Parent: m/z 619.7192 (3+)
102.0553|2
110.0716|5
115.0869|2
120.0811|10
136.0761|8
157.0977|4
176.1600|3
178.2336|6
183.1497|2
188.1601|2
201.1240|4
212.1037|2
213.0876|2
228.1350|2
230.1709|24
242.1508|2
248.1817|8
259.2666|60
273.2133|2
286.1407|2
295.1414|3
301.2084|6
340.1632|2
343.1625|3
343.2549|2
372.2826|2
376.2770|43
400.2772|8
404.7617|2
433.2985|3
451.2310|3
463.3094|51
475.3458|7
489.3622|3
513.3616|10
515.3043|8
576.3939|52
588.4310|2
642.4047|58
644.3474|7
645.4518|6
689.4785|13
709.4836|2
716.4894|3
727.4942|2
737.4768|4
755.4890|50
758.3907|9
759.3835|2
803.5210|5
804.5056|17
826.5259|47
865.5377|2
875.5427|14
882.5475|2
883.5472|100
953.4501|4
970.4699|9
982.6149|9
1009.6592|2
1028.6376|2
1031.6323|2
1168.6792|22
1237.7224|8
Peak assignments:
376.2770 → y1
463.3094 → y2
576.3939 → y3
689.4785 → y4
804.5056 → y5
875.5427 → y6
1031.6323 → y8
301.2084 → b1
400.2772 → b2
513.3616 → b3
642.4047 → b4
755.4890 → b5
826.5259 → b6
883.5472 → b7
982.6149 → b8
1168.6792 → b10
737.4768 → b5-H2O
865.5377 → b7-H2O
273.2133 → a1
372.2826 → a2
727.4942 → a5
157.0977 → internal GV
201.1240 → internal LS
228.1350 → internal AGV
242.1508 → internal LAG
286.1407 → internal VAD
343.1625 → internal GVAD
102.0553 → E immonium
230.1709 → whole tag
Candidate sequences:
- [+229.1629]-AVLELAGVADILSK[+229.1629]	firm
PTMs: a TMT 6/10/11-plex tag on the N-terminus and a TMT 6/10/11-plex tag on K14; Molecular formula: C79[13C]8H151N17[15N]2O24; Share of listed intensity explained: 73%; Backbone bonds with an ion: 13 of 13; Protein: Small ribosomal subunit protein uS5 (rpsE, P21467); Taxon: Bacillus subtilis; Order not fixed by the main ion series: none

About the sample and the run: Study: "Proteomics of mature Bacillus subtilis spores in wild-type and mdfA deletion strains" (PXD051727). The biological material was derived from Bacillus subtilis PY79. Sample details: strain: PY79; material: mature spores; extract: high pH reversed-phase peptide fraction; fraction: 6. Enzyme: trypsin. Instrument of acquisition: Orbitrap Fusion.